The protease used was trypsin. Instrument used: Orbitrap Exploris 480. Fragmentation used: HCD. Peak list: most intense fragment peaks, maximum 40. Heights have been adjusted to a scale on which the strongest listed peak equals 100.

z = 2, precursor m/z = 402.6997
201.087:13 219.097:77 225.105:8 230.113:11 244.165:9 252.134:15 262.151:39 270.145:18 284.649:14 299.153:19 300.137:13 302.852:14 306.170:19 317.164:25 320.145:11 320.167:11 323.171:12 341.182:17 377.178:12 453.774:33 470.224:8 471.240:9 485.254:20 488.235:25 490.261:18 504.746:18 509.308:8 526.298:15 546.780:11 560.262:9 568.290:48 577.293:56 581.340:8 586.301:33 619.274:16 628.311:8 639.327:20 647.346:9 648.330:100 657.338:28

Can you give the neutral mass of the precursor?
803.385 Da, found by subtracting 1.00728 from the m/z and multiplying the difference by 2.

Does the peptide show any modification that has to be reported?
No, none.

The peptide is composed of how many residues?
8 amino acid residues.

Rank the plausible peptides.
- GKMPATAE | 99%

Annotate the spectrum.
y2-H2O	201.087
y2	219.097
internal PAT-H2O	252.134
internal PAT	270.145
b6-H2O++	284.649
b3-H2O	299.153
b3-NH3	300.137
b3	317.164
y3	320.145
b7-H2O++	320.167
internal PATA	341.182
y5-H2O	470.224
b5	485.254
y5	488.235
b6-H2O	568.290
b6	586.301
y6	619.274
b7-H2O	639.327
b7	657.338